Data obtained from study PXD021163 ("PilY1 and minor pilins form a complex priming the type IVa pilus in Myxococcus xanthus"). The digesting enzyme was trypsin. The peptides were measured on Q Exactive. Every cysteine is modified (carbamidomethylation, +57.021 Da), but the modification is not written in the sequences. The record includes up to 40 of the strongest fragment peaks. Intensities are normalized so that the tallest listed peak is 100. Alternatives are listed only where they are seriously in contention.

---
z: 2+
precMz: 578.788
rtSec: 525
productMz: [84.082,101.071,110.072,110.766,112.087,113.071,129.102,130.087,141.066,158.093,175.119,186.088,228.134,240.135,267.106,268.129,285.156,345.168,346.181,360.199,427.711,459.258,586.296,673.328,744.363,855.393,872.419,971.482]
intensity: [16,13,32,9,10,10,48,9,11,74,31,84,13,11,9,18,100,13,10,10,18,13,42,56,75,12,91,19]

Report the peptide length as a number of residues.
It has 11 residues.

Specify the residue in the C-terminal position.
R, arginine.

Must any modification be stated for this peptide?
None to report.

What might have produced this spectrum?
NAVQASPEGQR
Certainty: confident

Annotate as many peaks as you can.
ion	m/z
y1 +R	175.119
y3 +GQ	360.199
y5 +PE	586.296
y6 +S	673.328
y7 +A	744.363
y8 +Q	872.419
y9 +V	971.482
b2 +NA	186.088
b3 +V	285.156
y8-NH3	855.393
y8-H2O++	427.711
b3-NH3	268.129
a2	158.093
int(VQ)	228.134
imm(Q)	101.071
imm(R-NH3)	112.087